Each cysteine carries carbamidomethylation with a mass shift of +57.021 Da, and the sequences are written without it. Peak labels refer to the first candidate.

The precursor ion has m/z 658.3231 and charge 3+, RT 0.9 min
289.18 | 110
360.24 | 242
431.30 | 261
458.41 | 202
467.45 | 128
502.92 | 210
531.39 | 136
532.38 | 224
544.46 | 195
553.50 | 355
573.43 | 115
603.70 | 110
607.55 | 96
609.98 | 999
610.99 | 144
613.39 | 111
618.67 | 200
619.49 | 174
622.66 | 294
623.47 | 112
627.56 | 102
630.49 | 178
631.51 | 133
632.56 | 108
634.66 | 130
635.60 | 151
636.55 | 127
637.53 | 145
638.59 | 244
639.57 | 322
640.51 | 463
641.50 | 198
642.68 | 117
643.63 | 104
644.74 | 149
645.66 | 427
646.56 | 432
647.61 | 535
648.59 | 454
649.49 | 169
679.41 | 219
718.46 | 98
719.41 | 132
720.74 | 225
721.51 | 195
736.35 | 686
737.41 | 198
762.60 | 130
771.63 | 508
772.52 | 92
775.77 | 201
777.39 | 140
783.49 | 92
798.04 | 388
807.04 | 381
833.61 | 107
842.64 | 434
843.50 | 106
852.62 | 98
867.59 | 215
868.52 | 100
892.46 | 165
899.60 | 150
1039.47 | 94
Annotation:
289.18 y2 +NR
360.24 y3 +A
431.30 y4 +A
532.38 y5 +T
679.41 y6 +F
736.35 y7 +G
867.59 y8 +M
1039.47 y10 +AT
467.45 b9++
502.92 b10++ +A
553.50 b11++ +T
647.61 b13++ +MG
771.63 b15++ +FT
807.04 b16++ +A
842.64 b17++ +A
899.60 b18++ +N
718.46 y7-H2O
719.41 y7-NH3
458.41 b9-H2O++
544.46 b11-H2O++
609.98 b12-H2O++
762.60 b15-H2O++
798.04 b16-H2O++
833.61 b17-H2O++
737.41 y7 M+1
868.52 y8 M+1
Peptide call: HIAAPNETVATMGFTAANR with an M+1 precursor, probability 0.60; else HIAAPDETVATMGFTAANR, probability 0.25
Different peptides fit this precursor.
Neutral mass: 1971.947 Da (M+1 peak)

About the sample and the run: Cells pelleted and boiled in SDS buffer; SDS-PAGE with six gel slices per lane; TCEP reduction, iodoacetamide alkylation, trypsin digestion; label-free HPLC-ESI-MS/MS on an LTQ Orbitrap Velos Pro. Digestion of the proteins employed trypsin. MS used: LTQ Orbitrap Velos. MS2 resolution: low (0.5 m/z tolerance).